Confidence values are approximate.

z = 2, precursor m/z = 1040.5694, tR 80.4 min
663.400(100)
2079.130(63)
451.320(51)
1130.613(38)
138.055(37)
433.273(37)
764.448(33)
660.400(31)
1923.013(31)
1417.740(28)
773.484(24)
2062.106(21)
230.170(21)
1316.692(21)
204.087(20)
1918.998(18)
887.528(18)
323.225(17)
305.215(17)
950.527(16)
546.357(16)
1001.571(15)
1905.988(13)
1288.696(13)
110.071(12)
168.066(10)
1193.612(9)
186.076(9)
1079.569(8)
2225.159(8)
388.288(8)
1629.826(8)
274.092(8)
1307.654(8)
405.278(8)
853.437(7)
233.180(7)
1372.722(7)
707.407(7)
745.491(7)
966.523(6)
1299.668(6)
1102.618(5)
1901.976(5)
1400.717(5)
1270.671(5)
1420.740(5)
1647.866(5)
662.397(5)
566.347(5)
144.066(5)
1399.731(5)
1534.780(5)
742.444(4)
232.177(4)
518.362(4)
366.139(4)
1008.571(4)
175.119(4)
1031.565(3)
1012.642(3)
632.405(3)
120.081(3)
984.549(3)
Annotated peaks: 305.215 is cleaved tag; 405.278 is a1; 433.273 is b1; 451.320 is y1; 518.362 is a2; 546.357 is b2; 566.347 is y2; 632.405 is a3; 660.400 is b3; 663.400 is y3; 745.491 is a4; 764.448 is y4; 773.484 is b4; 887.528 is b5; 950.527 is y5; 984.549 is b6-NH3; 1001.571 is b6; 1031.565 is precursor-H2O++; 1079.569 is y6; 1102.618 is a7; 1130.613 is b7; 1193.612 is y7; 1288.696 is a8; 1299.668 is b8-NH3; 1307.654 is y8; 1316.692 is b8; 1399.731 is b9-H2O; 1400.717 is b9-NH3; 1417.740 is b9; 1420.740 is y9; 1534.780 is y10; 1629.826 is b11; 1647.866 is y11
Candidates:
* (tmtpro)-QLNLNNEWTPDK(tmtpro), probability 99%
Precursor error: -0.2 ppm
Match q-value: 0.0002
Protein match: Volume-regulated anion channel subunit LRRC8C (Lrrc8c, Q498T9)

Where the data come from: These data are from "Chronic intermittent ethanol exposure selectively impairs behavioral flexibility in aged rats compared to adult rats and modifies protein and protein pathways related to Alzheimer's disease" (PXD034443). The sample under study is from Rattus norvegicus. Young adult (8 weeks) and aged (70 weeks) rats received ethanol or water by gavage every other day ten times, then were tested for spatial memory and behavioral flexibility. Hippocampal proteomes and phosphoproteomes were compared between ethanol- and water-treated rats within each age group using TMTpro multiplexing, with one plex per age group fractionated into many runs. The sample: material: hippocampus; time: young adult (8 weeks old at start); tmt mix: ethanol gavage and water gavage rats; fraction: 3. The peptides result from digestion with trypsin. Spectra were acquired on Q Exactive HF.